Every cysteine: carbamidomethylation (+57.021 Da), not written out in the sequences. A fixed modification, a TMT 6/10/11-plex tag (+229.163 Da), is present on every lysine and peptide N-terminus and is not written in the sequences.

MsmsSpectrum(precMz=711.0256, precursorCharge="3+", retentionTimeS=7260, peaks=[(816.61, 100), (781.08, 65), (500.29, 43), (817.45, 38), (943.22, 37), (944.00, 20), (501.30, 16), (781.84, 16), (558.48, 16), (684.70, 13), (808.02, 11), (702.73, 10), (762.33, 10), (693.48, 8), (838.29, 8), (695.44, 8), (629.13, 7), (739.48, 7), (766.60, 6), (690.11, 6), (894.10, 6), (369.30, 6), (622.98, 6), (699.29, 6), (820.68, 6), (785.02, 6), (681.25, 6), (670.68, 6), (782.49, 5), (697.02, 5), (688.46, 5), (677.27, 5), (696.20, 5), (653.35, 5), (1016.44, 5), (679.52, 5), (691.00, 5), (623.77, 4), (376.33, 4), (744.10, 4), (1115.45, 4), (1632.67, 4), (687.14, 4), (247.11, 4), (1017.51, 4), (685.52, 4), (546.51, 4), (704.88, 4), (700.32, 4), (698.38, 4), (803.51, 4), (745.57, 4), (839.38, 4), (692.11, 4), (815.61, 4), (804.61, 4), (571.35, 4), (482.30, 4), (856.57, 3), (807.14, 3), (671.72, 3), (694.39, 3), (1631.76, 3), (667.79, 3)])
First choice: NVSTGDVNVEMNAAPGVDL
Conf.: strong, 90%
Mods: only the fixed ones
Theoretical neutral mass: 2130.0466 Da
Intensity explained: 49%
Backbone bonds with an ion: 7 of 18
Source protein: Keratin, type I cytoskeletal 10 (KRT10, P13645)
Residues: 296-314
Precursor neutral mass: 2130.055 Da
Marked peaks:
y2	247.11
y5	500.29
y6	571.35
b6	803.51
b9 2+	558.48
b10 2+	622.98
b12 2+	745.57
b13 2+	781.08
b14	1631.76
b14 2+	816.61
b17 2+	943.22
y5-H2O	482.30
b11-H2O 2+	679.52
y5 iso1	501.30
b14 iso1	1632.67

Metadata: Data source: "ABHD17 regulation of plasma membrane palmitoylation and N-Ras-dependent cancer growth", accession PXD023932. Source species: Homo sapiens. The sample: strain: OCI-AML3; material: cells. Protein cleavage by trypsin. Precursors were fragmented using CID. The fragment scans are low resolution (about ±0.5 m/z).